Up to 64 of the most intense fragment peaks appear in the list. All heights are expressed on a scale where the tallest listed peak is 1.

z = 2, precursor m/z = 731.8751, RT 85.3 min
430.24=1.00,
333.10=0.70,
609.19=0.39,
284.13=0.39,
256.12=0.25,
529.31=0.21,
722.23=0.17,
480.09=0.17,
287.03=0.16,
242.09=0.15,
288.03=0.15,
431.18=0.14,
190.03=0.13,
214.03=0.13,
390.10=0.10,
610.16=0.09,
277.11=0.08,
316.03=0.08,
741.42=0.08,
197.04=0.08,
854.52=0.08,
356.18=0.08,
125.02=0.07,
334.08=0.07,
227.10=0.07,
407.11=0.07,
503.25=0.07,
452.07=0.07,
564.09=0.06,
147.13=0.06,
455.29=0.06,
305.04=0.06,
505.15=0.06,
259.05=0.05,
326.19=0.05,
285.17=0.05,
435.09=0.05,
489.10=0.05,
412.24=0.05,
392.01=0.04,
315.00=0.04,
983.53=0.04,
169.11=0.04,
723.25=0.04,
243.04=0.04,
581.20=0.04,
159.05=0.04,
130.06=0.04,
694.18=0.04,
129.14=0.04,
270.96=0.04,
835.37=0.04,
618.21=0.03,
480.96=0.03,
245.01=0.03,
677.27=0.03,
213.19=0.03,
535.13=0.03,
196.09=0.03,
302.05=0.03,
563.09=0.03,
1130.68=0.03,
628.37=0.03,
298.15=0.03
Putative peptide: [+57.0215]-C[+57.0215]DFEILVVPWK (0.75)
Observed mass: 1461.736 Da
Explained peaks:
430.24=1.00 = y3,
333.10=0.70 = b2 or y2,
609.19=0.39 = b4,
284.13=0.39 = ?,
256.12=0.25 = ?,
529.31=0.21 = y4,
722.23=0.17 = b5,
480.09=0.17 = b3,
287.03=0.16 = ?,
242.09=0.15 = ?,
288.03=0.15 = ?,
431.18=0.14 = y3 isotope,
190.03=0.13 = a1,
214.03=0.13 = ?,
390.10=0.10 = ?,
610.16=0.09 = b4 isotope,
277.11=0.08 = ?,
316.03=0.08 = b2-NH3 or y2-NH3,
741.42=0.08 = y6,
197.04=0.08 = ?,
854.52=0.08 = y7,
356.18=0.08 = ?,
125.02=0.07 = ?,
334.08=0.07 = ?,
227.10=0.07 = ?,
407.11=0.07 = ?,
503.25=0.07 = ?,
452.07=0.07 = a3,
564.09=0.06 = ?,
147.13=0.06 = y1,
455.29=0.06 = ?,
305.04=0.06 = a2,
505.15=0.06 = ?,
259.05=0.05 = ?,
326.19=0.05 = ?,
285.17=0.05 = ?,
435.09=0.05 = ?,
489.10=0.05 = ?,
412.24=0.05 = y3-H2O,
392.01=0.04 = ?,
315.00=0.04 = b2-H2O,
983.53=0.04 = y8,
169.11=0.04 = ?,
723.25=0.04 = b5 isotope,
243.04=0.04 = ?,
581.20=0.04 = a4,
159.05=0.04 = imm. W,
130.06=0.04 = y1-NH3,
694.18=0.04 = ?,
129.14=0.04 = y1-H2O,
270.96=0.04 = ?,
835.37=0.04 = b6,
618.21=0.03 = ?,
480.96=0.03 = b3 isotope,
245.01=0.03 = ?,
677.27=0.03 = ?,
213.19=0.03 = ?,
535.13=0.03 = ?,
196.09=0.03 = ?,
302.05=0.03 = ?,
563.09=0.03 = ?,
1130.68=0.03 = ?,
628.37=0.03 = y5,
298.15=0.03 = ?

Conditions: Cleavage enzyme: trypsin. Fragmented by HCD. Low-resolution MS/MS; allow 0.5 m/z on fragment masses.